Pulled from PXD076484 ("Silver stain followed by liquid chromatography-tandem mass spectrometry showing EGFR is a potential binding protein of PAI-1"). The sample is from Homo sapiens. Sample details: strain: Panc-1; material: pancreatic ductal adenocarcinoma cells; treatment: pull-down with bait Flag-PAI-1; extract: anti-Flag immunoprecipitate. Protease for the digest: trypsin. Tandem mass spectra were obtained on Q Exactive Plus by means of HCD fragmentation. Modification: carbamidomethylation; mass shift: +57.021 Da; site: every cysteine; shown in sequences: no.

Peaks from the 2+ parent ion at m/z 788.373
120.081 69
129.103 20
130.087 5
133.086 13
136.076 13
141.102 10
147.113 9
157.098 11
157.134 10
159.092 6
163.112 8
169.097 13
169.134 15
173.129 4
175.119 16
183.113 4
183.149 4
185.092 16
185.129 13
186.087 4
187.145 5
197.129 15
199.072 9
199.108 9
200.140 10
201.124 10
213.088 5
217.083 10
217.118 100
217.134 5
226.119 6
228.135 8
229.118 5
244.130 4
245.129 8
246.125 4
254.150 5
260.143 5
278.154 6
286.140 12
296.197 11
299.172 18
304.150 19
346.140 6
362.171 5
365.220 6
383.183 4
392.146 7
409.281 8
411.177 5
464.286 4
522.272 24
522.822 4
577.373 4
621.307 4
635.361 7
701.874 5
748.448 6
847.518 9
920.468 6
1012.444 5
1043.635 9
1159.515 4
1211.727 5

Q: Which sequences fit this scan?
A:
- MKFDVFEDFISPT (prob. 99%)

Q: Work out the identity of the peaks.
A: y2 at 217.118, y3 at 304.150, b2 at 260.143, b5 at 621.307, b8 at 1012.444, b9 at 1159.515, y2-18 at 199.108, y3-18 at 286.140, int FDV at 362.171, int FED at 392.146, imm F at 120.081

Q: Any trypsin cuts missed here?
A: 1 missed, following K2.

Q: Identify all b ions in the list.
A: b2, b5, b8 and b9.